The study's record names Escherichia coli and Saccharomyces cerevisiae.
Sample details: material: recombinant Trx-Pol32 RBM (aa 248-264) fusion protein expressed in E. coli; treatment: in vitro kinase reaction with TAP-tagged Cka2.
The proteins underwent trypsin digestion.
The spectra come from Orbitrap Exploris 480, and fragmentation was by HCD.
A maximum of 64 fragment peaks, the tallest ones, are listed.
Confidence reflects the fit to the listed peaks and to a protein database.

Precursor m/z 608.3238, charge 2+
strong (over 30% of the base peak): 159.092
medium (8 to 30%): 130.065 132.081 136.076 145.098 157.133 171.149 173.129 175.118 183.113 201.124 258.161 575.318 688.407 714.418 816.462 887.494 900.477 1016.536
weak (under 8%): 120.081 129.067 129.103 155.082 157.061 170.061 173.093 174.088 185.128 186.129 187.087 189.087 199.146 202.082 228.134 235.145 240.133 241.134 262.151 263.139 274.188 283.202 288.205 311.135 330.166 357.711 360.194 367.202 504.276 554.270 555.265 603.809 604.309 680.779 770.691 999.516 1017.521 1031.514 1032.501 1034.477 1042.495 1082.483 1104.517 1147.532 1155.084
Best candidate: LAMGEPISEIR 99%
Theoretical neutral mass: 1214.6329 Da | Explained intensity: 16% | Backbone bonds with an ion: 6 of 10 | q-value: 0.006 | Source protein: UPF0313 protein YgiQ (ygiQ, Q8XBS7) | Location: 208-218 | Protein's organism: Escherichia coli | Order not shown by the fragments: L1-A2, G4-E5, P6-I7, S8-E9
Fragment matches:
y1	175.118
y2	288.205
y4	504.276
y6	714.418
y6++	357.711
y8	900.477
y9	1031.514
b2	185.128
a2	157.133